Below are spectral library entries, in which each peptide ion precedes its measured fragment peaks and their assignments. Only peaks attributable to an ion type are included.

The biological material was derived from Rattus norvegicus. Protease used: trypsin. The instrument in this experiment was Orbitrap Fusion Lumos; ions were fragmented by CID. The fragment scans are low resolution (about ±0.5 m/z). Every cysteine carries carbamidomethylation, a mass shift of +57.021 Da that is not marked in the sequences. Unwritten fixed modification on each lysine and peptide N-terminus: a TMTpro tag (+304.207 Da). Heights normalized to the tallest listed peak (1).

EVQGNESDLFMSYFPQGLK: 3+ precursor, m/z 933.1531
BEGIN PEAKS
846.51 <1.00> = y5;
894.18 <0.59> = b13-H2O 2+;
847.52 <0.53> = y5 isotope;
712.55 <0.48> = b10 2+;
993.67 <0.46> = y6;
451.32 <0.29> = y1;
994.58 <0.27> = y6 isotope;
976.79 <0.24> = b14 2+;
423.95 <0.23> = y5 2+;
639.07 <0.19> = b9 2+;
1174.33 <0.17> = b18 2+;
621.39 <0.16> = y3;
777.72 <0.15> = b11 2+;
812.37 <0.15> = b12-H2O 2+;
497.46 <0.13> = y6 2+;
821.65 <0.10> = b12 2+;
1277.59 <0.10> = b9 isotope;
1276.59 <0.10> = b9;
1156.73 <0.07> = y7;
701.38 <0.07> = b4-NH3;
718.61 <0.07> = b4
END PEAKS
Certainty: 99%

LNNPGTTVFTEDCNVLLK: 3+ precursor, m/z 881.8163
BEGIN PEAKS
984.20 <1.00> = b15 2+;
451.36 <0.35> = y1;
677.48 <0.29> = y3;
564.41 <0.26> = y2;
1040.45 <0.14> = b16 2+;
646.39 <0.10> = b3;
1097.01 <0.10> = b17 2+;
1101.60 <0.10> = b8;
975.19 <0.09> = b15-H2O 2+;
678.47 <0.06> = y3 isotope;
565.35 <0.06> = y2 isotope;
1248.71 <0.06> = b9;
1102.58 <0.05> = b8 isotope;
776.59 <0.05> = y4;
452.31 <0.04> = y1 isotope;
1165.64 <0.03> = y7;
659.48 <0.03> = y3-H2O;
901.49 <0.03> = b6;
1249.64 <0.03> = b9 isotope;
1478.78 <0.03> = b11;
868.41 <0.03> = b13-H2O 2+;
1294.76 <0.03> = y8;
647.42 <0.03> = b3 isotope;
800.47 <0.02> = b5
END PEAKS
Certainty: 99%

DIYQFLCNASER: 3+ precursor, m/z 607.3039
BEGIN PEAKS
736.32 <1.00> = y6;
542.94 <0.93> = b6 2+;
715.59 <0.91> = b9 2+;
486.24 <0.86> = b5 2+;
824.49 <0.55> = b4;
533.36 <0.37> = b2;
391.24 <0.32> = y3;
576.28 <0.32> = y5;
971.54 <0.31> = b5;
849.42 <0.27> = y7;
412.87 <0.25> = b4 2+;
737.30 <0.23> = y6 isotope;
696.37 <0.23> = b3;
996.45 <0.22> = y8;
498.71 <0.19> = y8 2+;
425.34 <0.17> = y7 2+;
825.55 <0.16> = b4 isotope;
368.87 <0.14> = y6 2+;
462.28 <0.13> = y4;
850.38 <0.11> = y7 isotope;
304.19 <0.10> = y2;
997.45 <0.10> = y8 isotope;
972.54 <0.10> = b5 isotope;
622.97 <0.10> = b7 2+;
534.32 <0.09> = b2 isotope;
718.31 <0.09> = y6-H2O;
1084.58 <0.09> = b6;
505.42 <0.08> = a2
END PEAKS
Certainty: 99%

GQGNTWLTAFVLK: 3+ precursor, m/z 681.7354
BEGIN PEAKS
740.72 <1.00> = b11 2+;
451.35 <0.58> = y1;
797.26 <0.57> = b12 2+;
564.40 <0.44> = y2;
691.16 <0.36> = b10 2+;
608.31 <0.22> = b9-H2O 2+;
565.35 <0.15> = y2 isotope;
452.32 <0.15> = y1 isotope;
646.40 <0.13> = y3-NH3;
617.58 <0.12> = b9 2+;
663.49 <0.11> = y3;
810.55 <0.07> = y4;
811.53 <0.04> = y4 isotope;
661.34 <0.03> = b4;
1061.56 <0.03> = b7;
490.33 <0.02> = b2
END PEAKS
Certainty: 99%

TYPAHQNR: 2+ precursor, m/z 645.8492
BEGIN PEAKS
722.33 <1.00> = y6;
636.82 <0.76> = precursor-H2O 2+;
885.45 <0.71> = y7;
569.27 <0.70> = b2;
406.26 <0.38> = b1;
874.48 <0.32> = b5;
1116.55 <0.29> = b7;
737.41 <0.29> = b4;
554.34 <0.22> = y4;
551.35 <0.21> = b2-H2O;
558.91 <0.19> = b7 2+;
501.74 <0.17> = b6 2+;
723.15 <0.17> = y6 isotope;
886.46 <0.14> = y7 isotope;
625.17 <0.13> = y5;
417.09 <0.11> = y3;
1117.48 <0.11> = b7 isotope;
1002.48 <0.09> = b6;
846.38 <0.09> = a5;
541.43 <0.09> = a2;
378.23 <0.07> = a1
END PEAKS
Certainty: 99%

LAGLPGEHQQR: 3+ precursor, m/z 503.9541
BEGIN PEAKS
426.38 <1.00> = y7 2+;
659.43 <0.60> = b4;
546.38 <0.27> = b3;
851.44 <0.18> = y7;
498.03 <0.16> = precursor-H2O 3+;
660.39 <0.13> = b4 isotope;
471.92 <0.11> = b7 2+;
568.29 <0.10> = y4;
754.37 <0.08> = y6;
852.42 <0.07> = y7 isotope;
482.70 <0.06> = y8 2+;
431.22 <0.06> = y3;
418.23 <0.05> = b1;
547.38 <0.05> = b3 isotope;
604.37 <0.04> = b9 2+;
303.21 <0.04> = y2;
540.38 <0.04> = b8 2+;
755.33 <0.03> = y6 isotope;
697.32 <0.03> = y5
END PEAKS
Certainty: 99%